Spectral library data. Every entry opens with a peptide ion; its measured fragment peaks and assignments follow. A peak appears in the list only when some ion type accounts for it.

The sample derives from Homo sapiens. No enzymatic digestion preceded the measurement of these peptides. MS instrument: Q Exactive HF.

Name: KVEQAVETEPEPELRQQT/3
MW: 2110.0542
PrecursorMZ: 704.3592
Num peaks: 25
199.107 27 int EP-CO
227.102 36 int EP
230.116 3 y2-H2O
231.101 6 y2-NH3
427.727 4 y7-NH3^2
434.232 4 b8-H2O^2
436.236 40 y7^2
532.285 7 y4
540.774 4 y9-NH3^2
549.283 11 y9^2
556.306 9 b5
645.368 19 y5
655.372 18 b6
698.360 4 parent-H2O^3
774.403 8 y6
784.420 15 b7
854.422 7 y7-NH3
867.459 13 b8-H2O
871.462 100 y7
885.461 10 b8
983.486 3 y8-NH3
996.489 10 b17^2
1014.505 27 b9
1097.558 41 y9
1240.601 7 b11
How sure: confident

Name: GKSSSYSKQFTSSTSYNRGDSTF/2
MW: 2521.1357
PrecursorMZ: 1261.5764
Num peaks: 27
610.281 16 b6
679.306 9 b7-H2O
697.310 12 b7
796.352 12 y7
825.408 41 b8
935.460 25 b9-H2O
953.458 24 b9
959.420 11 y8
998.972 9 b18^2
1046.441 20 y9
1075.968 9 b20-H2O^2
1081.995 9 y19^2
1084.976 54 b20^2
1100.540 28 b10
1120.005 9 b21-NH3^2
1125.487 13 y20^2
1147.487 17 y10
1168.987 26 y21^2
1201.555 15 b11
1234.536 22 y11
1253.054 100 parent-NH3^2
1288.601 9 b12
1321.566 40 y12
1422.580 53 y13
1569.642 64 y14
1680.678 16 y15-NH3
1825.820 22 y16
How sure: confident

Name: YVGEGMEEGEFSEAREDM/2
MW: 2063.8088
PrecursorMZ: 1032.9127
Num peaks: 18
235.144 88 a2
244.095 17 int GEG
263.140 36 b2
320.162 19 b3
449.203 12 b4
550.237 19 y4
621.264 39 y5
750.316 18 y6
837.350 41 y7
984.411 59 y8
1113.469 19 y9
1170.476 100 y10
1281.501 9 y11-H2O
1299.500 66 y11
1410.549 13 y12-H2O
1428.562 68 y12
1616.629 64 y14
1802.668 70 y16
How sure: confident